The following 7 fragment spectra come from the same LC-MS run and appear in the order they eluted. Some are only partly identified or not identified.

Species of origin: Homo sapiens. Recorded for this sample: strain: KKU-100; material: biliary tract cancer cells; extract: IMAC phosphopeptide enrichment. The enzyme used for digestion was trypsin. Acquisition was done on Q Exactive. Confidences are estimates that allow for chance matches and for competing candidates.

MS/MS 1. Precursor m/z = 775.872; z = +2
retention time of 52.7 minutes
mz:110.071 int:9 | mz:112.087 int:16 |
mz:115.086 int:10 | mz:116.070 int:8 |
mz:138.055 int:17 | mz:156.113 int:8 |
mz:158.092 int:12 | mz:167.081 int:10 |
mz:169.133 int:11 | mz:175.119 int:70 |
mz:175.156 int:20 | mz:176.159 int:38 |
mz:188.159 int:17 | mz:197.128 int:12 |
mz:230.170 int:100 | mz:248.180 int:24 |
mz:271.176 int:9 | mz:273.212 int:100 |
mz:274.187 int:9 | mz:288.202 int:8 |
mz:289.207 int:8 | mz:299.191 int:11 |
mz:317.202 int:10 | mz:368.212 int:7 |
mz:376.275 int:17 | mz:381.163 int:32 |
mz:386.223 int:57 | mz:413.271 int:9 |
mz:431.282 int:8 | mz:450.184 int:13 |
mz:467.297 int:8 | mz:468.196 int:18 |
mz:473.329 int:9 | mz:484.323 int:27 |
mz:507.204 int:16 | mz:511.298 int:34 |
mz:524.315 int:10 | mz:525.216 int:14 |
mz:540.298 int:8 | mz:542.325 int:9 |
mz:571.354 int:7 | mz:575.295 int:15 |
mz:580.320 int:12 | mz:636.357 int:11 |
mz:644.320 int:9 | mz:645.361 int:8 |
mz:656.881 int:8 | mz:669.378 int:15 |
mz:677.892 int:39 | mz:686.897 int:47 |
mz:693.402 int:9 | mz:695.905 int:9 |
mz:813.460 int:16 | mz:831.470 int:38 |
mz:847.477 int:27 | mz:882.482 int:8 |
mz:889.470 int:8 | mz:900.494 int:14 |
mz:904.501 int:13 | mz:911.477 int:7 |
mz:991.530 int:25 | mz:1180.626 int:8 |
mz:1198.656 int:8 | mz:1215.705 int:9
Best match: (tmt)-S(ph)RS(ph)PYSPVLR
ID confidence: 90%
What each peak is: 112.087 [imm(R-NH3)], 158.092 [y1-NH3], 175.119 [y1], 230.170 [tag ion], 271.176 [y2-NH3], 288.202 [y2], 467.297 [y4-NH3], 484.323 [y4], 571.354 [y5], 813.460 [y7-H2O], 831.470 [y7], 900.494 [y8-H3PO4]

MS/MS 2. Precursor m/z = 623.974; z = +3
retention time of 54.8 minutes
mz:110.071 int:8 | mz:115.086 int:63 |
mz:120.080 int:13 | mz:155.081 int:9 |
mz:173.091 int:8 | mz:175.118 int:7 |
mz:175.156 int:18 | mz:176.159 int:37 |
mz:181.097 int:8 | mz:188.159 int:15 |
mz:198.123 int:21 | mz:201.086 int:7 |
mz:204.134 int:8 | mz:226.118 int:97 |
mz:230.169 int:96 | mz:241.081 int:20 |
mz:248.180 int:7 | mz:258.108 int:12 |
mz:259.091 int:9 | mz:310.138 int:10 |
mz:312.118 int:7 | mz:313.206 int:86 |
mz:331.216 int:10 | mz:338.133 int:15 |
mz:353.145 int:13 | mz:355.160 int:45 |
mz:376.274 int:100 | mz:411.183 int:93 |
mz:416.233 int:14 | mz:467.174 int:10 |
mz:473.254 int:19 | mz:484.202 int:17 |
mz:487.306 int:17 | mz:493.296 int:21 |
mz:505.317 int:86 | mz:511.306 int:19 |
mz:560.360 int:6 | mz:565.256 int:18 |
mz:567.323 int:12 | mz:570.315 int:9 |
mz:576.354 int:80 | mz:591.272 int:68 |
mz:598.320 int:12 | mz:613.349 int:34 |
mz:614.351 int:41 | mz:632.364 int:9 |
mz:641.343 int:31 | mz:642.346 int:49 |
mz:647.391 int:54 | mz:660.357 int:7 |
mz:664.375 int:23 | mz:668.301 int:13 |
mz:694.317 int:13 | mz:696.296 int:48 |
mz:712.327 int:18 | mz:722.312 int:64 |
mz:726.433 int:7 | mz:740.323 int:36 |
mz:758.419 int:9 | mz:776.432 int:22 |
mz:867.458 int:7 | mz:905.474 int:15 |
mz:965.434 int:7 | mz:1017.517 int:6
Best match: (tmt)-T(ph)PTMPQEEAAEK(tmt)
ID confidence: 99%
What each peak is: 173.091 [int. EA-CO], 198.123 [int. PQ-CO], 201.086 [int. EA], 226.118 [int. PQ], 230.169 [tag ion], 241.081 [int. EE-H2O], 258.108 [int. QE], 259.091 [int. EE], 355.160 [int. PQE], 376.274 [y1], 411.183 [b1], 484.202 [int. PQEE], 487.306 [y2-H2O], 505.317 [y2], 511.306 [b3-H3PO4], 576.354 [y3], 591.272 [b3-H2O], 642.346 [b4-H3PO4], 647.391 [y4], 712.327 [a4], 722.312 [b4-H2O], 740.323 [b4], 758.419 [y5-H2O], 776.432 [y5], 867.458 [b6-H3PO4], 905.474 [y6], 965.434 [b6]

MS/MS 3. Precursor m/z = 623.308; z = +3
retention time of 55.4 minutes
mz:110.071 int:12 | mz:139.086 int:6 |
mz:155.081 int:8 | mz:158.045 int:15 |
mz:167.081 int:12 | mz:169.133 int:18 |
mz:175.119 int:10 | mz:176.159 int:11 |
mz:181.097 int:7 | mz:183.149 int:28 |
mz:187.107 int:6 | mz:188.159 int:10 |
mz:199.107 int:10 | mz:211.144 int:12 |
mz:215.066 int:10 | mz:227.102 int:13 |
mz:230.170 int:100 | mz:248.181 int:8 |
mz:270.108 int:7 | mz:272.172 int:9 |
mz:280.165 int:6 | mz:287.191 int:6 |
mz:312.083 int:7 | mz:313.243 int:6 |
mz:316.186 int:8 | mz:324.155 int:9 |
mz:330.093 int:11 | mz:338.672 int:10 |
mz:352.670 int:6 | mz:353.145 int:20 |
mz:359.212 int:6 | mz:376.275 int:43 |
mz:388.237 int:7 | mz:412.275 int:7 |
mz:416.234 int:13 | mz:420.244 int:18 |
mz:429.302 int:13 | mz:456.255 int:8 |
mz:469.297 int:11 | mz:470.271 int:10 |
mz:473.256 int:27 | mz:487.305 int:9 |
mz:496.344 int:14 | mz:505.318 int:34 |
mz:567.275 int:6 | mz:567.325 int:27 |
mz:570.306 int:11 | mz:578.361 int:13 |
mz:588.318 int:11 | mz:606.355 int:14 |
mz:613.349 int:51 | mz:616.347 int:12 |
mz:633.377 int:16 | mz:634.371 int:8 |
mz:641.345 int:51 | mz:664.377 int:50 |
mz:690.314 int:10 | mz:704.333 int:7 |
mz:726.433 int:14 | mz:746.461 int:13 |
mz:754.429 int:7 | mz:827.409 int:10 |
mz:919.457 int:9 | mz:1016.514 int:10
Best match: (tmt)-GEGPAIPGDT(ph)PPPTPR
ID confidence: 99%
What each peak is: 175.119 [y1], 230.170 [tag ion], 270.108 [int. PGD], 272.172 [y2], 287.191 [b1], 388.237 [a2], 416.234 [b2], 470.271 [y4], 473.256 [b3], 567.325 [y5], 570.306 [b4], 613.349 [a5], 641.345 [b5], 664.377 [y6], 726.433 [a6], 754.429 [b6], 919.457 [y9-H3PO4], 1016.514 [y10-H3PO4]

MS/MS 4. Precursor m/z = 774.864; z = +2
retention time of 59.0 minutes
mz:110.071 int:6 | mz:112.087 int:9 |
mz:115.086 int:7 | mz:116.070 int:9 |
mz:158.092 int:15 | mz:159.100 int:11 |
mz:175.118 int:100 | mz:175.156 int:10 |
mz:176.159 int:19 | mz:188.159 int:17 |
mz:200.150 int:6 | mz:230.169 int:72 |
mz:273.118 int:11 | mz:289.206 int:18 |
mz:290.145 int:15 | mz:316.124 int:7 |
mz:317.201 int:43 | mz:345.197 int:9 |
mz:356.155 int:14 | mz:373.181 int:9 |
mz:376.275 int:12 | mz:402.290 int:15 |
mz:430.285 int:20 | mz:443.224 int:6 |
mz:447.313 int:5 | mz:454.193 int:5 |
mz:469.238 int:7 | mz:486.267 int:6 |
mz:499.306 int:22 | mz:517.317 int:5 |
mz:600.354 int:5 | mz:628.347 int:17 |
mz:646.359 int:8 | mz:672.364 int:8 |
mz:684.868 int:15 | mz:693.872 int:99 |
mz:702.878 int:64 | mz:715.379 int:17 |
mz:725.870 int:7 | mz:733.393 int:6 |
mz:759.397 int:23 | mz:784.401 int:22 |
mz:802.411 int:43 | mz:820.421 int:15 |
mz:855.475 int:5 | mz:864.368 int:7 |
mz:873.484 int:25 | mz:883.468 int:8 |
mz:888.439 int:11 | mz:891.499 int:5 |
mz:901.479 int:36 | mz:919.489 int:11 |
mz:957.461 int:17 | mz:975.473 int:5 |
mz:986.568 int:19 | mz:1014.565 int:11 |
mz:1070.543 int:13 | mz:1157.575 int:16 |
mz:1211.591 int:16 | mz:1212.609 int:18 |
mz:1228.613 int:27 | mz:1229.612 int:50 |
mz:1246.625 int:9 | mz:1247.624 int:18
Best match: (tmt)-SLSESS(ph)VIM(ox)DR
ID confidence: 90%
Competing matches: (tmt)-SLSES(ph)SVIM(ox)DR - 5%
What each peak is under the best match: 112.087 [imm(R-NH3)], 158.092 [y1-NH3], 175.118 [y1], 230.169 [tag ion], 273.118 [y2-NH3], 289.206 [a1], 290.145 [y2], 317.201 [b1], 373.181 [y3-CH4SO], 402.290 [a2], 430.285 [b2], 486.267 [y4-CH4SO], 499.306 [b3-H2O], 517.317 [b3], 628.347 [b4-H2O], 646.359 [b4], 715.379 [b5-H2O], 725.870 [precursor-H3PO4 2+], 733.393 [b5], 802.411 [b6-H3PO4], 901.479 [b7-H3PO4], 1014.565 [b8-H3PO4]

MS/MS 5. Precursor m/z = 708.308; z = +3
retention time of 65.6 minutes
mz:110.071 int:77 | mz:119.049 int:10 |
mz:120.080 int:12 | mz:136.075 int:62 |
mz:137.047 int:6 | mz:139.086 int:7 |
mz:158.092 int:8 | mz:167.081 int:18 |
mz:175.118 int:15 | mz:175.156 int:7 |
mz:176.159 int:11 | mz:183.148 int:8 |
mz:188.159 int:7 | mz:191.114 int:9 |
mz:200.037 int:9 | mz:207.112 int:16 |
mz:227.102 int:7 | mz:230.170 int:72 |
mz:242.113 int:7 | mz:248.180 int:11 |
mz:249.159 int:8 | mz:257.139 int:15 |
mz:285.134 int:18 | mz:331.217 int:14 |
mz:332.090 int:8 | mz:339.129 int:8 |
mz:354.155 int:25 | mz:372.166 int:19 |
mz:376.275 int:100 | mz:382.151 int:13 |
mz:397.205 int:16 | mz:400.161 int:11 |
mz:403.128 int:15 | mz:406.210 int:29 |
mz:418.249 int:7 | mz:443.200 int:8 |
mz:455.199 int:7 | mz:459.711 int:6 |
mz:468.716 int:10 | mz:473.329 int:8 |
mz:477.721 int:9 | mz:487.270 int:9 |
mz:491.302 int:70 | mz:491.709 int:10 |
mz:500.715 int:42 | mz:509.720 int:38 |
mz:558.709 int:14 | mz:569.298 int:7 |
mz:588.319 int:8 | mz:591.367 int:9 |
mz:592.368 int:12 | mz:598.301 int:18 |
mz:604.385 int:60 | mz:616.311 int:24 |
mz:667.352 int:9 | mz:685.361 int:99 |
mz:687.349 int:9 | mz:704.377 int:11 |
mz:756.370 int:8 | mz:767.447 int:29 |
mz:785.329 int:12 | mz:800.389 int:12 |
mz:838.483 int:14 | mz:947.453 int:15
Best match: (tmt)-TSS(ph)EAS(ph)M(ox)DAAYLDK(tmt)
ID confidence: 95%
What each peak is: 136.075 [imm(Y)], 230.170 [tag ion], 331.217 [b1], 376.275 [y1], 418.249 [b2], 487.270 [b3-H3PO4], 491.302 [y2], 604.385 [y3], 616.311 [b4-H3PO4], 687.349 [b5-H3PO4], 767.447 [y4], 785.329 [b5], 838.483 [y5]

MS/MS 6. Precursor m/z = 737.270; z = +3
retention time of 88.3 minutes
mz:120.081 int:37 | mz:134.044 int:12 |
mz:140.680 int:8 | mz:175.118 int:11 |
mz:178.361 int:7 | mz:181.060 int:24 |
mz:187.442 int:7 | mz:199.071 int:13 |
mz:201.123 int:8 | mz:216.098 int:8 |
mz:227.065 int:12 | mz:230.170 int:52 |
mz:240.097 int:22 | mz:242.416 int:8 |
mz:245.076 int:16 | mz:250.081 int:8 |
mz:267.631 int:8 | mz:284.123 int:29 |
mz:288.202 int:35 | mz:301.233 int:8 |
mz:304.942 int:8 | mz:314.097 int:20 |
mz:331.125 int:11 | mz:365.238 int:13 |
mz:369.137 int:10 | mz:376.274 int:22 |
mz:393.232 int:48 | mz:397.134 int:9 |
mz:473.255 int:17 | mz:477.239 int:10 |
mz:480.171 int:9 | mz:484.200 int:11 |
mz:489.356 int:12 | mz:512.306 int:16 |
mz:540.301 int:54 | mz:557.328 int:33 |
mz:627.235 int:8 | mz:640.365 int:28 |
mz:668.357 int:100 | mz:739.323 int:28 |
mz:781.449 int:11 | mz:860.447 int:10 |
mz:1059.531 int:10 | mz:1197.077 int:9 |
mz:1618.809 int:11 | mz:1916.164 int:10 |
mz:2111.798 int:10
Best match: (tmt)-YFQIS(ph)QDEDES(ph)ESED
ID confidence: 45%
Competing matches: (tmt)-YFQIS(ph)QDEDESES(ph)ED - 35%; (tmt)-YFQISQDEDES(ph)ES(ph)ED - 5%
What each peak is under the best match: 120.081 [imm(F)], 134.044 [y1], 230.170 [tag ion], 245.076 [y2-H2O], 365.238 [a1], 393.232 [b1], 512.306 [a2], 540.301 [b2], 640.365 [a3], 668.357 [b3], 781.449 [b4]

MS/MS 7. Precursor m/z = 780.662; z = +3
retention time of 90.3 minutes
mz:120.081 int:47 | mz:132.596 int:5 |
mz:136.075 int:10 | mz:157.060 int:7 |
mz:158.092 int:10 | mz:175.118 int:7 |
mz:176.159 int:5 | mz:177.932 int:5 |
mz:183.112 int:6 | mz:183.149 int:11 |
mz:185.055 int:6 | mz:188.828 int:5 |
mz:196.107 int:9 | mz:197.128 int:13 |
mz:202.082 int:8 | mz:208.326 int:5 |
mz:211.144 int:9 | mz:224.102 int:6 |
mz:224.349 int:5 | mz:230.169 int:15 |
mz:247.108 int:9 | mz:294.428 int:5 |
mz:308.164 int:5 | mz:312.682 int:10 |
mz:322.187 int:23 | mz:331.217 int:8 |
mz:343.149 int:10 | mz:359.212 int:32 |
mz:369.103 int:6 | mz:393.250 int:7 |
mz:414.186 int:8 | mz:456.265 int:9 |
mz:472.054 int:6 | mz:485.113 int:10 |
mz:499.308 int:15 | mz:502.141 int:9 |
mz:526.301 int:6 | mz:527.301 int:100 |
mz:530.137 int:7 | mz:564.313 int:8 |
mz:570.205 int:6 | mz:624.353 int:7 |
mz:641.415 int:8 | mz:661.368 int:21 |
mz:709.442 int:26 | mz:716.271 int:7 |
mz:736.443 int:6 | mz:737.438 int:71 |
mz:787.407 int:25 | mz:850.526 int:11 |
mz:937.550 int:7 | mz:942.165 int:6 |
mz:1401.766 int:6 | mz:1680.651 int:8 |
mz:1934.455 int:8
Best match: (tmt)-EPAPLLSAQYETLS(ph)DS(ph)DD
ID confidence: 15%
Competing matches: (tmt)-EPAPLLSAQYET(ph)LSDS(ph)DD - 15%; (tmt)-EPAPLLSAQYET(ph)LS(ph)DSDD - 10%; (tmt)-EPAPLLSAQY(ph)ETLSDS(ph)DD - 10%
What each peak is under the best match: 136.075 [imm(Y)], 230.169 [tag ion], 331.217 [a1], 359.212 [b1], 456.265 [b2], 499.308 [a3], 527.301 [b3], 624.353 [b4], 709.442 [a5], 737.438 [b5], 850.526 [b6], 937.550 [b7]